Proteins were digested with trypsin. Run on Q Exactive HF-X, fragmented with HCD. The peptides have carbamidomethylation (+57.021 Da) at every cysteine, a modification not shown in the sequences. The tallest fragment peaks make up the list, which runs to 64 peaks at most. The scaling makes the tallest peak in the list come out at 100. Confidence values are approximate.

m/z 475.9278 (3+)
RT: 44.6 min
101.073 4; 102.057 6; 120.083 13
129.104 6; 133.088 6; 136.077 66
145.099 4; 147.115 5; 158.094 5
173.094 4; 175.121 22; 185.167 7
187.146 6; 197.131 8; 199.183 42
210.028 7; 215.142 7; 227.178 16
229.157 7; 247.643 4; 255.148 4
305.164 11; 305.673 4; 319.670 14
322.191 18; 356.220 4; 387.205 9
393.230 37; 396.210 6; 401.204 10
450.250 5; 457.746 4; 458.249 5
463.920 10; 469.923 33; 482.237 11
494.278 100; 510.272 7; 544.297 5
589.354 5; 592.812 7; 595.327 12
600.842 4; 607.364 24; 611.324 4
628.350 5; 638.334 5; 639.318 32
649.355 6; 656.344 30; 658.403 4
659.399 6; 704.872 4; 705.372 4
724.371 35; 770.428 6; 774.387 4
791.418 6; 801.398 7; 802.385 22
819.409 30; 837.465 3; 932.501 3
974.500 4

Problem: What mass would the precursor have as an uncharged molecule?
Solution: The value is 1424.762 Da, the product of (m/z − 1.00728) and 3.

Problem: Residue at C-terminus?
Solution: Arginine (R)

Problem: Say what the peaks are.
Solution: 101.073 is a1, 102.057 is imm. E, 120.083 is imm. F, 136.077 is imm. Y, 145.099 is internal TA-CO, 158.094 is y1-NH3, 173.094 is internal TA, 175.121 is y1, 187.146 is internal LT-CO, 197.131 is internal LT-H2O, 215.142 is internal LT, 247.643 is y4^2, 255.148 is b4-H2O^2, 305.164 is y2-NH3, 319.670 is b5-H2O^2, 322.191 is y2, 393.230 is y3, 401.204 is b6-H2O^2, 457.746 is b7-H2O^2, 469.923 is parent-H2O^3, 494.278 is y4, 510.272 is b4-NH3, 589.354 is y5-H2O, 592.812 is y9^2, 607.364 is y5, 628.350 is a5, 638.334 is b5-H2O, 639.318 is b5-NH3, 649.355 is y10^2, 656.344 is b5, 770.428 is y6, 791.418 is a6, 801.398 is b6-H2O, 802.385 is b6-NH3, 819.409 is b6, 932.501 is b7

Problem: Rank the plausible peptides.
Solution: QLREEYLTAFR (prob. 99%)

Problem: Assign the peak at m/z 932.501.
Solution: For m/z 932.501, the assignment is b7: the first 7 residues (QLREEYL), charge 1+.

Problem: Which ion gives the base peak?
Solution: The ion at m/z 494.278 is y4, corresponding to the last 4 residues (TAFR), charge 1+.

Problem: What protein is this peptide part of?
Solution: UPF0291 protein RAK27_05765 (RAK27_05765, A0AAW9K454, Carnobacterium maltaromaticum), residues 32 to 42.